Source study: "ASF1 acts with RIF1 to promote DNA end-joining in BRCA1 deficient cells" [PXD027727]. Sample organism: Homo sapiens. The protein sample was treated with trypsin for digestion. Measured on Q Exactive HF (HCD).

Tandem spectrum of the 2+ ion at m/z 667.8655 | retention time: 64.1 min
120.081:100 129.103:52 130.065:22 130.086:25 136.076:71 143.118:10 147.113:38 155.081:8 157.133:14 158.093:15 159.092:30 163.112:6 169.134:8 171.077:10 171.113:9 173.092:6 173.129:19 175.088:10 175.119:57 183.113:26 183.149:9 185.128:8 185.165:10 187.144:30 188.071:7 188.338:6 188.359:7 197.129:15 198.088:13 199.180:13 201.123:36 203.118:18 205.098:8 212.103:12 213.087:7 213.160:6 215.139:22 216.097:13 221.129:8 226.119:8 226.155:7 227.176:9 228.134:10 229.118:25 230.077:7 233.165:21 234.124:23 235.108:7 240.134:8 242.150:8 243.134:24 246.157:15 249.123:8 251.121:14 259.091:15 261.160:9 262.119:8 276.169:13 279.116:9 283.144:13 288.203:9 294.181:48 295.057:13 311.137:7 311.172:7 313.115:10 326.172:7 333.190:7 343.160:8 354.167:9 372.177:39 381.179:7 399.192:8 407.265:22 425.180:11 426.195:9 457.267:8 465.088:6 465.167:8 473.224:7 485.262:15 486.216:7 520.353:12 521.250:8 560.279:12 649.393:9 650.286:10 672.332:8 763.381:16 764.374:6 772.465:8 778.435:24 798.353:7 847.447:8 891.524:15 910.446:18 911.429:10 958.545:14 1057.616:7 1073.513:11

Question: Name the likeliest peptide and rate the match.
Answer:
- LDNTLEEIIFK | very strong

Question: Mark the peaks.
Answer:
120.081: immonium F
129.103: y1-H2O+
130.086: y1-NH3+
147.113: y1+
201.123: a2+
229.118: b2+
276.169: y2-H2O+
294.181: y2+
343.160: b3+
354.167: LEE-H2O internal
372.177: LEE internal
407.265: y3+
426.195: b4-H2O+
473.224: TLEE internal
485.262: LEEI internal
520.353: y4+
649.393: y5+
778.435: y6+
798.353: b7-NH3+
891.524: y7+
910.446: b8-H2O+
911.429: b8-NH3+

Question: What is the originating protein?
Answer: Polycomb group RING finger protein 5 (PCGF5, Q86SE9), residues 71 to 81.